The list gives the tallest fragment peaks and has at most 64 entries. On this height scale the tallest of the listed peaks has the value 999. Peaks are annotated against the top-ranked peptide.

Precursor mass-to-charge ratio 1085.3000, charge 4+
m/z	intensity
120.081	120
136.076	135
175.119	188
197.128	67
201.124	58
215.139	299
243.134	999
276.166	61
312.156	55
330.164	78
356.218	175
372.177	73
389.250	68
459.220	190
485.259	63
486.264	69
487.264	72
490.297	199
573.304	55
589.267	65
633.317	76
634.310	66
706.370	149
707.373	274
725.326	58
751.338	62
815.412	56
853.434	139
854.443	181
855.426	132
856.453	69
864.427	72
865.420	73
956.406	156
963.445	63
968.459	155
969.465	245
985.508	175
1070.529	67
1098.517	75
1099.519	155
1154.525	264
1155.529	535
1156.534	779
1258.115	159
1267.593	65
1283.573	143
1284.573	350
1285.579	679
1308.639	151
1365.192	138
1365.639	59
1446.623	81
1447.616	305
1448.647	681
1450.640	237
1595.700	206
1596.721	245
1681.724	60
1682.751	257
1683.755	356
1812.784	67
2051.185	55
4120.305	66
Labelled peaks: imm(F) at 120.081; imm(Y) at 136.076; y(1) at 175.119; y(2) at 276.166; y(3) at 389.250; y(4) at 490.297; y(6) at 706.370; y(7) at 853.434; y(8) at 968.459; y(10) at 1154.525; y(11) at 1283.573; y(12) at 1446.623
Putative peptide: [+42.0106]-RREVEKAKRALSSQHQARIEIESFYEGEDFSETLTR, probability 90%
Formula: C186H297N57O63; Theoretical neutral mass: 4337.1789 Da; Error: -1.8 ppm; Intensity explained: 15%; Backbone bonds with an ion: 10 of 35; From protein: Endoplasmic reticulum chaperone BiP (HSPA5, P11021); Location: 289-324; Species: Homo sapiens; Neutral mass: 4337.171 Da; Order taken from the database: R1-F24, G27-E28, S31-E32

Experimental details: Origin (species): Homo sapiens. For these spectra the fragmentation method was HCD.